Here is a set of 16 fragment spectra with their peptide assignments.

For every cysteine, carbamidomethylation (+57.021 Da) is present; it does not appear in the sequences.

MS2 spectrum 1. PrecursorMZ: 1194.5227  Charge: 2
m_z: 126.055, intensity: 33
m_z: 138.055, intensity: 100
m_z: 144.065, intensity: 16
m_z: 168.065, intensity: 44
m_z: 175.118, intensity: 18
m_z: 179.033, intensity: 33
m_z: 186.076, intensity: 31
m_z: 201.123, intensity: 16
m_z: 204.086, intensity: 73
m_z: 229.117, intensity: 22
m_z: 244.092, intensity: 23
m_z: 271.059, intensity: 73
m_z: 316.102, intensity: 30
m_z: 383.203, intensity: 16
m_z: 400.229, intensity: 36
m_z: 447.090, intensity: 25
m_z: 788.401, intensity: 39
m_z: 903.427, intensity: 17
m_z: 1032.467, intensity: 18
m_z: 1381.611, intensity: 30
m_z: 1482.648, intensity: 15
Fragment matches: {"175.118": "y1", "400.229": "y3", "788.401": "y7", "903.427": "y8", "1032.467": "y9", "1381.611": "y11", "1482.648": "y12", "229.117": "b2", "383.203": "y3-NH3", "201.123": "a2"}
Assignment: VEDQGVDYTWYEDSGPFPQR, probability 0.90
Molecular formula: C107H146N26O37
Share of listed intensity explained: 32%

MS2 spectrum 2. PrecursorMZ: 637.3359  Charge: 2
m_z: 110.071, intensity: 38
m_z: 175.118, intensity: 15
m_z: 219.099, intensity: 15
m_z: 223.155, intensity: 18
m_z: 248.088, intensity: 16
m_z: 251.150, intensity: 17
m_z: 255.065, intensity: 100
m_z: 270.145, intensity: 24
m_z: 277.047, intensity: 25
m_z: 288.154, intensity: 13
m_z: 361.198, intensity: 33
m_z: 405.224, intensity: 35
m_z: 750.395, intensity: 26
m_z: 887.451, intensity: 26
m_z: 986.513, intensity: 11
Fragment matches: {"175.118": "y1", "361.198": "y2", "750.395": "y5", "887.451": "y6", "986.513": "y7", "288.154": "b3", "270.145": "b3-H2O", "223.155": "int(HL-CO)", "251.150": "int(HL)", "110.071": "Imm-H"}
Assignment: SSIVHLFEWR, probability 0.99
Molecular formula: C60H88N16O15
Share of listed intensity explained: 54%

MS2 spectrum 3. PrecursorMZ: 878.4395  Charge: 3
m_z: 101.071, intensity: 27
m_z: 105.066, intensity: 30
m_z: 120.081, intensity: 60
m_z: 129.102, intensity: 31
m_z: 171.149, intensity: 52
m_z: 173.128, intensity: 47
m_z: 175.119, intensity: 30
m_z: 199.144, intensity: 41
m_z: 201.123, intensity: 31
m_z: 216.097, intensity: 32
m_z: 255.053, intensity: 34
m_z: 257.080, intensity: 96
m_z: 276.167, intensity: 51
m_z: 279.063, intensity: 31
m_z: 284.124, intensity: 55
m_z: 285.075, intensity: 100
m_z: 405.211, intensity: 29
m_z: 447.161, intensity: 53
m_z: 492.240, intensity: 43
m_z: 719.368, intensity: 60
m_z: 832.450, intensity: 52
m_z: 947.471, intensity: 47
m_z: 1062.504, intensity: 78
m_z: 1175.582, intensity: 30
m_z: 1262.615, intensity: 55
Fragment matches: {"175.119": "y1", "276.167": "y2", "405.211": "y3", "492.240": "y4", "719.368": "y6", "832.450": "y7", "947.471": "y8", "1062.504": "y9", "1175.582": "y10", "1262.615": "y11", "199.144": "b2", "171.149": "a2", "173.128": "int(LS-CO)", "201.123": "int(LS)", "216.097": "int(GAS)", "120.081": "Imm-F"}
Assignment: VVFEGVGGPGASSGGLSIDDINLSETR, probability 0.90
Molecular formula: C112H181N31O42
Share of listed intensity explained: 62%

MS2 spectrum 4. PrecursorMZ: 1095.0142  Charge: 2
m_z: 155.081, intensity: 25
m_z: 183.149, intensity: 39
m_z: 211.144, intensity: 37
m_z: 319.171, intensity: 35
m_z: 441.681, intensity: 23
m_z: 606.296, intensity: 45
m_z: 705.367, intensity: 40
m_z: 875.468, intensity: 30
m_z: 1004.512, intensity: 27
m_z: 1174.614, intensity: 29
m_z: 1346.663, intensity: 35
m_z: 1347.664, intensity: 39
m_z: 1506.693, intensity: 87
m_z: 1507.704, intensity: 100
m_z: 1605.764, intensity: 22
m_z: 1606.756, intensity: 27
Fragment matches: {"319.171": "y3", "606.296": "y5", "705.367": "y6", "875.468": "y8", "1004.512": "y9", "1174.614": "y11", "1346.663": "y13", "1506.693": "y14", "1605.764": "y15", "155.081": "int(GP)", "183.149": "int(PL-CO)", "211.144": "int(PL)", "1347.664": "y13 M+1", "1507.704": "y14 M+1", "1606.756": "y15 M+1"}
Assignment: GDSGGPLVCGDAVEAVVTWGSR, probability 0.90
Molecular formula: C92H145N27O33S
Share of listed intensity explained: 96%

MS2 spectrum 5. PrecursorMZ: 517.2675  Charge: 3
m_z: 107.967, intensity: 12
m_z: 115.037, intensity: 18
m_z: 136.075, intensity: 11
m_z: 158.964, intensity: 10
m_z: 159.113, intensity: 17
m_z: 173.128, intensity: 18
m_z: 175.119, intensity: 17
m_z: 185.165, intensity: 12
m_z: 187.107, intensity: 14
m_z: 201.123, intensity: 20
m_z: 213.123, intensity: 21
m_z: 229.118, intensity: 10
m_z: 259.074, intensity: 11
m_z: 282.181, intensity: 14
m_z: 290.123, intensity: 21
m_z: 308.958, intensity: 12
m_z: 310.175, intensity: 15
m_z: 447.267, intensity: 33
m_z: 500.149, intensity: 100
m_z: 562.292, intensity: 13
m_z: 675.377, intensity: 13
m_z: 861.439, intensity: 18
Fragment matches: {"175.119": "y1", "447.267": "y4", "562.292": "y5", "675.377": "y6", "861.439": "y8", "201.123": "b2", "282.181": "b3-H2O", "173.128": "a2"}
Assignment: LSVIEM(+15.99)ADLDGSKR, probability 0.90
Molecular formula: C64H112N18O24S
Share of listed intensity explained: 34%

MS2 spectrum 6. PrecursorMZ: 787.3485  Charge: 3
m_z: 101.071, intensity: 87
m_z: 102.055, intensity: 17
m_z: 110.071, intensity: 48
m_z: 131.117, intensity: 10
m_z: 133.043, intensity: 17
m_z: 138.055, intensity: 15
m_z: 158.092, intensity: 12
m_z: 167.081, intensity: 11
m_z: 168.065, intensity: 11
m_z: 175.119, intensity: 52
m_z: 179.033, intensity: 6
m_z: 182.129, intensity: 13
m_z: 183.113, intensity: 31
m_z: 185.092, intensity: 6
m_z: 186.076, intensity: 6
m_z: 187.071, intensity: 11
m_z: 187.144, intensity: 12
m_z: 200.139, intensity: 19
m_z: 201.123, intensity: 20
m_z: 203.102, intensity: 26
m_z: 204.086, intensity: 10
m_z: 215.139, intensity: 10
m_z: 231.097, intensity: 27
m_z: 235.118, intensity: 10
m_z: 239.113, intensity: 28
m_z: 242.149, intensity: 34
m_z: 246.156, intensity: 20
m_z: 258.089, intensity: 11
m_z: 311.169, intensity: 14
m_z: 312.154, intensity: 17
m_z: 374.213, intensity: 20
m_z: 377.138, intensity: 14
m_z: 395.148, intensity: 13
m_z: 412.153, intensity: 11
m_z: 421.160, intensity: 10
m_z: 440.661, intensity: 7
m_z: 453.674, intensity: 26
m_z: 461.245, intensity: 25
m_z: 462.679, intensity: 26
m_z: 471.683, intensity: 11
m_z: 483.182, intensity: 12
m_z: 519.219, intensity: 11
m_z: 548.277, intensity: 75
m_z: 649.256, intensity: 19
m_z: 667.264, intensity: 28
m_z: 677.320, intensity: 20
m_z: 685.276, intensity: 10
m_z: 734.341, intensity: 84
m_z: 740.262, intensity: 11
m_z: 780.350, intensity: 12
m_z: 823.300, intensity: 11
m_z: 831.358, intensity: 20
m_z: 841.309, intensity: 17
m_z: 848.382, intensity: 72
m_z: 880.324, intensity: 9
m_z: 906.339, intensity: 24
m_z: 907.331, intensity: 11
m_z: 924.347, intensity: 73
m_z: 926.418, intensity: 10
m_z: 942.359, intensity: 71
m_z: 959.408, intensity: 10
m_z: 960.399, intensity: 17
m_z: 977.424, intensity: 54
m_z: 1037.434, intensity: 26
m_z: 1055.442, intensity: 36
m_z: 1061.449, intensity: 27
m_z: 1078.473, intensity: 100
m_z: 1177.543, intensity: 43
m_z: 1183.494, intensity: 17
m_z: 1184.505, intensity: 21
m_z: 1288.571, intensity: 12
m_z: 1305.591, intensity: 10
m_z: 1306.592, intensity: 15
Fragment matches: {"175.119": "y1", "246.156": "y2", "374.213": "y3", "461.245": "y4", "548.277": "y5", "677.320": "y6", "734.341": "y7", "848.382": "y8", "977.424": "y9", "1078.473": "y10", "1177.543": "y11", "1305.591": "y12", "258.089": "b2", "395.148": "b3", "740.262": "b6", "841.309": "b7", "421.160": "b7^2+", "942.359": "b8", "471.683": "b8^2+", "1055.442": "b9", "1183.494": "b10", "158.092": "y1-NH3", "831.358": "y8-NH3", "959.408": "y9-H2O", "960.399": "y9-NH3", "1061.449": "y10-NH3", "1288.571": "y12-NH3", "377.138": "b3-H2O", "823.300": "b7-H2O", "412.153": "b7-H2O^2+", "924.347": "b8-H2O", "462.679": "b8-H2O^2+", "1037.434": "b9-H2O", "519.219": "b9-H2O^2+", "133.043": "a1", "183.113": "int(VT-H2O)", "185.092": "int(TT-H2O)", "187.071": "int(GE)", "187.144": "int(TI-CO)", "201.123": "int(VT)", "203.102": "int(TT)", "215.139": "int(TI)", "231.097": "int(TE)", "235.118": "int(PH)", "239.113": "int(HT)", "242.149": "int(IQ)", "483.182": "int(HTED)", "101.071": "Imm-Q", "102.055": "Imm-E", "110.071": "Imm-H", "1184.505": "b10 M+1", "1306.592": "y12 M+1"}
Assignment: CPHTEDTTIQVTENGESSQAR, probability 0.99
Molecular formula: C93H150N30O40S
Share of listed intensity explained: 84%

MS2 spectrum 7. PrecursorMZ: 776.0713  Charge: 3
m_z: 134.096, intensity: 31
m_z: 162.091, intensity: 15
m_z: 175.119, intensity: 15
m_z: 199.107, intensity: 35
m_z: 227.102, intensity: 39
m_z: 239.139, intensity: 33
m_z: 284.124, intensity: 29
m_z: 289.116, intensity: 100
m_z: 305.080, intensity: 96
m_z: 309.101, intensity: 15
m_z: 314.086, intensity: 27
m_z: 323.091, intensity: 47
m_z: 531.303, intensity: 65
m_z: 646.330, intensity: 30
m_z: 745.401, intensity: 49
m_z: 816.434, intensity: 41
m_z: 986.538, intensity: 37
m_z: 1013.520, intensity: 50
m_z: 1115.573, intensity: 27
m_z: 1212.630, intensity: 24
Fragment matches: {"175.119": "y1", "531.303": "y4", "646.330": "y5", "745.401": "y6", "816.434": "y7", "986.538": "y9", "1115.573": "y10", "1212.630": "y11", "1013.520": "b9", "199.107": "int(TP)", "227.102": "int(PE)", "284.124": "int(PEG)"}
Assignment: ERLITEGVDTPEGLAVDWIGR, probability 0.90
Molecular formula: C102H164N28O34
Share of listed intensity explained: 55%

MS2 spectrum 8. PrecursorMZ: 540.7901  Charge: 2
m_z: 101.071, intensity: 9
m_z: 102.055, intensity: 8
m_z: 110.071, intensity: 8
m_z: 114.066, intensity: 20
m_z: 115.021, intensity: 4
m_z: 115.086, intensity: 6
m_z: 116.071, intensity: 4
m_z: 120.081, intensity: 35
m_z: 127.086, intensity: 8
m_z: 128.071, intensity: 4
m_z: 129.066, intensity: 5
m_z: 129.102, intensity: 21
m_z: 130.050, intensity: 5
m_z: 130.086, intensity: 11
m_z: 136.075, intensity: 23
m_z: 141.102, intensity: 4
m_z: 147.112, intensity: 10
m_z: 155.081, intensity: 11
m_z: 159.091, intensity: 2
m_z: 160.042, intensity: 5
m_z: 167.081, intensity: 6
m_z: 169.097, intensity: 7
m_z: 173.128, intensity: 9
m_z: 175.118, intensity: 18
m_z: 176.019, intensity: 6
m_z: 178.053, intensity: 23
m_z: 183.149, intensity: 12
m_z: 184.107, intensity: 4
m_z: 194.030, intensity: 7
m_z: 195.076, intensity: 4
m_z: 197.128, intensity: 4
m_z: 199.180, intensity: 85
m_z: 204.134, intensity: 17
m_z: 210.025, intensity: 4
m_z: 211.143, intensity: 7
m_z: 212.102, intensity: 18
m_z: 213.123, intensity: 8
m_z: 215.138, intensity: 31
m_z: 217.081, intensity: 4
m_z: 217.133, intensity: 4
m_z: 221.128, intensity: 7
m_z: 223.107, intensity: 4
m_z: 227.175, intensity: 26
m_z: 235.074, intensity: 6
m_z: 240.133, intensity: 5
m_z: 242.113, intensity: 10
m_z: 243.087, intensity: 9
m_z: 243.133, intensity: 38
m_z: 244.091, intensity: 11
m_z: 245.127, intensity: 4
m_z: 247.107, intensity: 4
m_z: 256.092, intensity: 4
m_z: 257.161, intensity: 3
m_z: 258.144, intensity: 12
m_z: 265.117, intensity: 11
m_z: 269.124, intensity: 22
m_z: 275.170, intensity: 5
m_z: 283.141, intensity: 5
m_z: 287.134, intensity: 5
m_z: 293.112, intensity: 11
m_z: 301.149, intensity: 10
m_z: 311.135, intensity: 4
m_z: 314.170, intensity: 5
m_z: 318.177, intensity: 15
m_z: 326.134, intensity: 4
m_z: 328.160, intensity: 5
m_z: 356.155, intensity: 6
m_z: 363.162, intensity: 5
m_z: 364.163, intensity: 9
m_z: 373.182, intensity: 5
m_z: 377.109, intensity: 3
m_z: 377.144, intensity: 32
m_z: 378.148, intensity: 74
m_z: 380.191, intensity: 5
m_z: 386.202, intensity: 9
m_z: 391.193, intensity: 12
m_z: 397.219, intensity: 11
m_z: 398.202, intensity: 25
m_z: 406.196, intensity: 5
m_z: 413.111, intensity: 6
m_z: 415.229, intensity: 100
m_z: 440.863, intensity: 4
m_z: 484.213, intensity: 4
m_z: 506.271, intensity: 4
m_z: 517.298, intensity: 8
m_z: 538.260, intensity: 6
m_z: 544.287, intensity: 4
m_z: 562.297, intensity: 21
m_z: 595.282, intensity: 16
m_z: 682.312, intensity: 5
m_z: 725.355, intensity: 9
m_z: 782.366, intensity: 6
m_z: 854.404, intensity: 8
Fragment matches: {"147.112": "y1", "204.134": "y2", "318.177": "y3", "415.229": "y4", "562.297": "y5", "725.355": "y6", "854.404": "y7", "227.175": "b2", "129.102": "y1-H2O", "130.086": "y1-NH3", "301.149": "y3-NH3", "397.219": "y4-H2O", "398.202": "y4-NH3", "199.180": "a2", "269.124": "int(PNG)", "406.196": "int(LEY)", "102.055": "Imm-E", "120.081": "Imm-F", "136.075": "Imm-Y"}
Assignment: ILEYFPNGK, probability 0.99
Molecular formula: C52H77N11O14
Share of listed intensity explained: 41%

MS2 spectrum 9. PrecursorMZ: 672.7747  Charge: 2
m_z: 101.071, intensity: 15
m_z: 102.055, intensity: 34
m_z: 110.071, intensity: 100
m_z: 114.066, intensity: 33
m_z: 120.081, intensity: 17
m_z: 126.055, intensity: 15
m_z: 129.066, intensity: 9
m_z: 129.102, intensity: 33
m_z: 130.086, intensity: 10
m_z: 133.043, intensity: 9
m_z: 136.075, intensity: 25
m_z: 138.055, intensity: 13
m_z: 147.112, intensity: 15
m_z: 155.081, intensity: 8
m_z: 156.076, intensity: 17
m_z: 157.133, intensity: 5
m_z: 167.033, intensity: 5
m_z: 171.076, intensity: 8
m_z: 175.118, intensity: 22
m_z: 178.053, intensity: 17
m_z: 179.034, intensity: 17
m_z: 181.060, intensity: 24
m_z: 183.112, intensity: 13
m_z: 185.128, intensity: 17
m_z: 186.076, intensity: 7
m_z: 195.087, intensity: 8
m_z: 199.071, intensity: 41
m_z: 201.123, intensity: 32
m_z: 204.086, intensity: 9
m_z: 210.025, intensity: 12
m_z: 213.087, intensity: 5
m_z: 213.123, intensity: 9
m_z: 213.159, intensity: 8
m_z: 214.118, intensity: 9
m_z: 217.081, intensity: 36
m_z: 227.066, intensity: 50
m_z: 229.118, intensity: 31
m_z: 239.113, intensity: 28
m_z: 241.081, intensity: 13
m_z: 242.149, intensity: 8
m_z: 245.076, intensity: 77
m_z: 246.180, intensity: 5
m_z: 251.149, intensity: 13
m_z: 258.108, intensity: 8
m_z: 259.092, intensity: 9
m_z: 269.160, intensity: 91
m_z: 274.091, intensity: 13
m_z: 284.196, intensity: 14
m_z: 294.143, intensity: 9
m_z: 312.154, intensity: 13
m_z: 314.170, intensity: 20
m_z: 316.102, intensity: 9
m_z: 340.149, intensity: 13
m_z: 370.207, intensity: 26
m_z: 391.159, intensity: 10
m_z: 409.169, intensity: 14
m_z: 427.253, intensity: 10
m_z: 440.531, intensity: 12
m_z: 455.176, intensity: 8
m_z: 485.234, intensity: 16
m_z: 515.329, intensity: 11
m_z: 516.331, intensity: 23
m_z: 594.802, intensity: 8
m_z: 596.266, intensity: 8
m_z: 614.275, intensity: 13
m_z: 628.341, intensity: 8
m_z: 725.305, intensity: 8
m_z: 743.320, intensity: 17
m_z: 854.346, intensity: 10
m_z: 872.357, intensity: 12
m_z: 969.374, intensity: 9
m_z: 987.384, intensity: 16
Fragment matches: {"269.160": "y2", "370.207": "y3", "485.234": "y4", "614.275": "y5", "743.320": "y6", "872.357": "y7", "987.384": "y8", "245.076": "b2", "251.149": "y2-H2O", "596.266": "y5-H2O", "725.305": "y6-H2O", "854.346": "y7-H2O", "969.374": "y8-H2O", "227.066": "b2-H2O", "340.149": "b3-H2O", "455.176": "b4-H2O", "102.055": "a1", "217.081": "a2", "201.123": "int(DL-CO)", "229.118": "int(DL)", "239.113": "int(TH)", "241.081": "int(EE-H2O)", "259.092": "int(EE)", "110.071": "Imm-H"}
Assignment: EDLDEEEDTHL, probability 0.99
Molecular formula: C54H81N13O27
Share of listed intensity explained: 51%

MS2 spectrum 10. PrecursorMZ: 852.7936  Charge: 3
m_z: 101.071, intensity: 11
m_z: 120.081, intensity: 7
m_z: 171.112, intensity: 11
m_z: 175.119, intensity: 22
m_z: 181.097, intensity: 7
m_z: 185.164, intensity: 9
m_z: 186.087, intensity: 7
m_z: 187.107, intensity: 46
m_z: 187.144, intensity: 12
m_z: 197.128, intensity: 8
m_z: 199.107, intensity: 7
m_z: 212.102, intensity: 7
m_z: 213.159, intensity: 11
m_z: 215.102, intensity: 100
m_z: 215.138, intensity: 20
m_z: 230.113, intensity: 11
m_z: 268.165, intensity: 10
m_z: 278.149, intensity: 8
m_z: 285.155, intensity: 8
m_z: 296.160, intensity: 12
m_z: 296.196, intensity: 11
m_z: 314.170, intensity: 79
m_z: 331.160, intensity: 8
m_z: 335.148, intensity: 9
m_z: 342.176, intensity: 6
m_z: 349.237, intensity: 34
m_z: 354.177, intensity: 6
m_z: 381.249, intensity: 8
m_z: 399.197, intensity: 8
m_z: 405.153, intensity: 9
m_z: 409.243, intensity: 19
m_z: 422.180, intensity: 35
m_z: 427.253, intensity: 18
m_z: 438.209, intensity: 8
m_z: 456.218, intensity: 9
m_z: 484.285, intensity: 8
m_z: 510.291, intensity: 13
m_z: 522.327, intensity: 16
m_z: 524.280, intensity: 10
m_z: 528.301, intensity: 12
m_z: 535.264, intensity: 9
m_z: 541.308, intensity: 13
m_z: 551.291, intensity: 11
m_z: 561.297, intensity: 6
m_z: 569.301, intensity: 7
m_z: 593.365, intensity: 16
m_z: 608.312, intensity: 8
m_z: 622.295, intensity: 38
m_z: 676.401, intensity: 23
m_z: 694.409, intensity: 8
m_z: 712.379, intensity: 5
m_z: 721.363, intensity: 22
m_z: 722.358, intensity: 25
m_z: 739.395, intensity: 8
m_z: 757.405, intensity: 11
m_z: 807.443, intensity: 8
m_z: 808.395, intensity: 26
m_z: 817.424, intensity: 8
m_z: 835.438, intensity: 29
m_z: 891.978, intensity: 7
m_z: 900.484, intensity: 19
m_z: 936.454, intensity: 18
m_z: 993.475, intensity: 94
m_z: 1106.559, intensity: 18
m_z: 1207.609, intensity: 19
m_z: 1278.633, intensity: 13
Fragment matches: {"175.119": "y1", "335.148": "y2", "422.180": "y3", "535.264": "y4", "622.295": "y5", "721.363": "y6", "808.395": "y7", "936.454": "y8", "993.475": "y9", "1106.559": "y10", "1207.609": "y11", "1278.633": "y12", "900.484": "y17^2+", "215.102": "b2", "314.170": "b3", "427.253": "b4", "528.301": "b5", "757.405": "b7", "405.153": "y3-NH3", "891.978": "y17-NH3^2+", "296.160": "b3-H2O", "409.243": "b4-H2O", "510.291": "b5-H2O", "739.395": "b7-H2O", "187.107": "a2", "171.112": "int(IG)", "181.097": "int(TP-H2O)", "185.164": "int(VL-CO)", "186.087": "int(GQ)", "187.144": "int(LT-CO)", "197.128": "int(LT-H2O)", "199.107": "int(TP)", "212.102": "int(TQ-H2O)", "213.159": "int(VL)", "215.138": "int(LT)", "230.113": "int(TQ)", "331.160": "int(TQT)", "522.327": "int(PPTLL)", "593.365": "int(PPTLLA)", "101.071": "Imm-Q"}
Assignment: DVVLTQTPPTLLATIGQSVSISCR, probability 0.99
Molecular formula: C110H190N30O37S
Share of listed intensity explained: 74%

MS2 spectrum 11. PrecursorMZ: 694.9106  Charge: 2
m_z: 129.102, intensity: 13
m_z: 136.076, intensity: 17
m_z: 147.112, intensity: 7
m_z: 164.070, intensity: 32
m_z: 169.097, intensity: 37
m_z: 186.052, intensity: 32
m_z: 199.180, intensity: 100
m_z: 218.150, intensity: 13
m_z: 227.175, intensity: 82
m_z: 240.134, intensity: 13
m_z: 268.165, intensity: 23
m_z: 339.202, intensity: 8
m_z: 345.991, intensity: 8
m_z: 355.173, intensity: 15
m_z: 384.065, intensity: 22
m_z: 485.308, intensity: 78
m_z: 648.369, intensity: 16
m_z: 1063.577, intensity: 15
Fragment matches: {"147.112": "y1", "218.150": "y2", "485.308": "y5", "648.369": "y6", "1063.577": "y11", "227.175": "b2", "129.102": "y1-H2O", "199.180": "a2", "169.097": "int(PA)", "268.165": "int(PAV)", "339.202": "int(PAVA)", "136.076": "Imm-Y"}
Assignment: LLVSAGSLYPAVAK, probability 0.90
Molecular formula: C65H109N15O18
Share of listed intensity explained: 77%

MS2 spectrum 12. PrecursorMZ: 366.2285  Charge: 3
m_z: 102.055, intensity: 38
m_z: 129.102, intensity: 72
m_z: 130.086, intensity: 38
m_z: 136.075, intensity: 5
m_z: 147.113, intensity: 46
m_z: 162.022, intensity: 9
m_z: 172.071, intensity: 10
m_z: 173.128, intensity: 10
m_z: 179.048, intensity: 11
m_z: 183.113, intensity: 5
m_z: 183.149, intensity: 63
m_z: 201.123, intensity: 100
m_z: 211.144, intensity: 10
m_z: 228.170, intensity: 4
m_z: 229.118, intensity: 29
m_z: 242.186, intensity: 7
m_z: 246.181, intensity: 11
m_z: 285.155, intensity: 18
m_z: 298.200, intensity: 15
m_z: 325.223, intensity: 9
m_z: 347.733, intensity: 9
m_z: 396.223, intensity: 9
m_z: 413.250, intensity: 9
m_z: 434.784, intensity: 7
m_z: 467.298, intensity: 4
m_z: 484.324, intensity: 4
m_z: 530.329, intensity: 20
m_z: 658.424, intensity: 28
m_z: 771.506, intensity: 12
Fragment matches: {"147.113": "y1", "246.181": "y2", "530.329": "y5", "658.424": "y6", "771.506": "y7", "434.784": "y8^2+", "229.118": "b2", "129.102": "y1-H2O", "130.086": "y1-NH3", "228.170": "y2-H2O", "201.123": "a2", "172.071": "int(GN)", "183.149": "int(PL-CO)", "211.144": "int(PL)", "242.186": "int(LK)", "285.155": "int(GNL)", "413.250": "int(LKGN)", "102.055": "Imm-E"}
Assignment: VEPLKGNLVK, probability 0.99
Molecular formula: C50H89N13O14
Share of listed intensity explained: 85%

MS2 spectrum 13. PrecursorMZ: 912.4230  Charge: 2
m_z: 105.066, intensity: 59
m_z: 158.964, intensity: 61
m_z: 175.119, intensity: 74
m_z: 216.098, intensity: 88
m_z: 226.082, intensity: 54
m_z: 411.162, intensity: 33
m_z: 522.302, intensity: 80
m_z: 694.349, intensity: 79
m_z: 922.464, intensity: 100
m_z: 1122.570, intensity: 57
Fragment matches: {"175.119": "y1", "522.302": "y4", "694.349": "y6", "922.464": "y8", "1122.570": "y10", "216.098": "b2"}
Assignment: SQNEQDTVLDGDFTVR, probability 0.90
Molecular formula: C75H118N22O31
Share of listed intensity explained: 70%

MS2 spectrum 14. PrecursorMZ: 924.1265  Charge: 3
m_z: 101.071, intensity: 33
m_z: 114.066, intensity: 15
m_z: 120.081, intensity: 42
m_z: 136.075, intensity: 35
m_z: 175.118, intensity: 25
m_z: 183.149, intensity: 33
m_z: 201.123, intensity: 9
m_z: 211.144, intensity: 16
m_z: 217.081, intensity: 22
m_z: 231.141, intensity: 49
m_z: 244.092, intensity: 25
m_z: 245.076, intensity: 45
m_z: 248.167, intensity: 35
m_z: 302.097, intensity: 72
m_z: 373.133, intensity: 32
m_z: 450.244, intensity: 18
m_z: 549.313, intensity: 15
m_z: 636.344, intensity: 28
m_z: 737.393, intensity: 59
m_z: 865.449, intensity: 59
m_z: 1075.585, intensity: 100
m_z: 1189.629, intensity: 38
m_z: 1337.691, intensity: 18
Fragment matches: {"175.118": "y1", "450.244": "y3", "549.313": "y4", "636.344": "y5", "737.393": "y6", "865.449": "y7", "1075.585": "y9", "1189.629": "y10", "245.076": "b2", "302.097": "b3", "373.133": "b4", "217.081": "a2", "183.149": "int(PI-CO)", "201.123": "int(TV)", "211.144": "int(PI)", "244.092": "int(DQ)", "101.071": "Imm-Q", "120.081": "Imm-F", "136.075": "Imm-Y"}
Assignment: DEGAYTLTVIDQQFNPIQTSVQFR, probability 0.90
Molecular formula: C123H188N32O41
Share of listed intensity explained: 86%

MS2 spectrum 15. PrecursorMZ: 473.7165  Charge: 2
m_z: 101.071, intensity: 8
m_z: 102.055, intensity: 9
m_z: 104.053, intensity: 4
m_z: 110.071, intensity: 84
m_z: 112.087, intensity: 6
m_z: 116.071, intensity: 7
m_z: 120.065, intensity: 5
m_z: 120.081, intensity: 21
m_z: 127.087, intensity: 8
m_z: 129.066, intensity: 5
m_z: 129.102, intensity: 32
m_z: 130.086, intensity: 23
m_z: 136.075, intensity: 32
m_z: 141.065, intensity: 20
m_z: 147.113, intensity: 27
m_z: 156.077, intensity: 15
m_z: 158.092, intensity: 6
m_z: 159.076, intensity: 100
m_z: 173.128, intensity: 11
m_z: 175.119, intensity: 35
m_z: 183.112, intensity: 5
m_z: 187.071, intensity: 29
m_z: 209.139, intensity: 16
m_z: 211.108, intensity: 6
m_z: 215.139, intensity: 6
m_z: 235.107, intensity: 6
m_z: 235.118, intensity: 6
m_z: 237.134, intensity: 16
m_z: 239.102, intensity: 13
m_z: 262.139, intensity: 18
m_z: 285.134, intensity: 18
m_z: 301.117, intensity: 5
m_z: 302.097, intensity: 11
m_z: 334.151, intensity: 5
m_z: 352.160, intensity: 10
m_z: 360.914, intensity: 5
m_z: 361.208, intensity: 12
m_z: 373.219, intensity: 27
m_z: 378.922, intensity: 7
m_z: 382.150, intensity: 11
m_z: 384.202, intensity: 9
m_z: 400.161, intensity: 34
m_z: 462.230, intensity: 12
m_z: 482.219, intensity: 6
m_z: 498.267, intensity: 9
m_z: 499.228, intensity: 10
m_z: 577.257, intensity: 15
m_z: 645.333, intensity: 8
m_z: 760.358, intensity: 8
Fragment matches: {"147.113": "y1", "262.139": "y2", "361.208": "y3", "498.267": "y4", "645.333": "y5", "760.358": "y6", "187.071": "b2", "302.097": "b3", "129.102": "y1-H2O", "130.086": "y1-NH3", "159.076": "a2", "209.139": "int(HV-CO)", "237.134": "int(HV)", "285.134": "int(FH)", "352.160": "int(HVD)", "384.202": "int(FHV)", "400.161": "int(DFH)", "499.228": "int(DFHV)", "110.071": "Imm-H", "120.081": "Imm-F"}
Assignment: DADFHVDK, probability 0.99
Molecular formula: C41H59N11O15
Share of listed intensity explained: 62%

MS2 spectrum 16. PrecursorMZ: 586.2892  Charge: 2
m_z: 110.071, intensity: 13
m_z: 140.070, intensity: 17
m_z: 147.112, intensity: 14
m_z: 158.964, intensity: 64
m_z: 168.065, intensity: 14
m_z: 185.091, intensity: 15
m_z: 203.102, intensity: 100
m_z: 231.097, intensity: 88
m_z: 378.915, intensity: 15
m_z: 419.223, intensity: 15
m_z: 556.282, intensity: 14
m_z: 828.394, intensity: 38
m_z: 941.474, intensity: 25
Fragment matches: {"147.112": "y1", "419.223": "y5", "556.282": "y6", "828.394": "y9", "941.474": "y10", "231.097": "b2", "203.102": "a2", "110.071": "Imm-H"}
Assignment: TELSANHGGSAK, probability 0.90
Molecular formula: C47H78N16O19
Share of listed intensity explained: 71%

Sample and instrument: Material from Rattus norvegicus was analysed. The study defines the protein composition of scent marks deposited by female rats and compares it with voided urine and clitoral gland extracts to identify the tissue origin of scent proteins. Samples come from Brown Norway and Wistar Han laboratory females and from wild-caught females, and were analysed by label-free quantitative proteomics. Digestion: trypsin.